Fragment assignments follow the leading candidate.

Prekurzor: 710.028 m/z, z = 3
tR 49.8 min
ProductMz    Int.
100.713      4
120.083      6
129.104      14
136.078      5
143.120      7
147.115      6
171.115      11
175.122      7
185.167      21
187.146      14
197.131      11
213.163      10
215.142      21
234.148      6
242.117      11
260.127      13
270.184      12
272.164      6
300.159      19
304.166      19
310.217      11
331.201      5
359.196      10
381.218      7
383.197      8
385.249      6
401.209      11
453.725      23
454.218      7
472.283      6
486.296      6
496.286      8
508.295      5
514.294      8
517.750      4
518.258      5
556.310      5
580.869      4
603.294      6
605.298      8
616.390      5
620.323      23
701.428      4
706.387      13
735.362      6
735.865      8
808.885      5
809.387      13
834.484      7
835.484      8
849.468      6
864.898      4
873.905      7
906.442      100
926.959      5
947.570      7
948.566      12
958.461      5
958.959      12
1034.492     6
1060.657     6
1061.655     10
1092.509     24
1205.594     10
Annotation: 620.323 [y5]; 185.167 [a2]; 270.184 [b3]; 213.163 [b2]; 735.865 [y13^2+ isotope]; 175.122 [y1]; 849.468 [y7]; 603.294 [y5-NH3]; 735.362 [y13^2+]; 120.083 [Imm-F]; 136.078 [Imm-Y]; 808.885 [y14^2+]; 556.310 [y9^2+]; 958.461 [y17^2+]; 864.898 [y15-NH3^2+]
Candidate: VLGLEM[+15.9949]GADDYVTKPFSNR (90%)
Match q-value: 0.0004
Source protein: Transcriptional regulatory protein WalR (KII88_08455, A0AB35G179)
Protein's organism: Leuconostoc gelidum
Neutral mass: 2127.062 Da
Probably mixed in: TSAVLLKPIDFSK, charge 2, m/z 709.93; its peaks: 147.115 [y1]; 234.148 [y2]; 260.127 [b3]; 359.196 [b4]; 381.218 [y3]; 472.283 [b5]; 706.387 [y6]; 834.484 [y7]; 947.570 [y8]; 1060.657 [y9]

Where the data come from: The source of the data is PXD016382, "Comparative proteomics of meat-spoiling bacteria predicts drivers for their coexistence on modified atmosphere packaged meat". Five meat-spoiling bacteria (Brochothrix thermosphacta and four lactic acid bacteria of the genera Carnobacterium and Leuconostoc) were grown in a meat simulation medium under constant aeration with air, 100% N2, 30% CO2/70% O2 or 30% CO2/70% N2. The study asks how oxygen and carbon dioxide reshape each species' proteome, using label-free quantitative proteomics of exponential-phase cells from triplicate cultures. The sample: material: bacterial cells; medium: meat simulation medium; time: exponential growth phase. Digest: trypsin. Instrument: Q Exactive HF-X; fragmentation: HCD.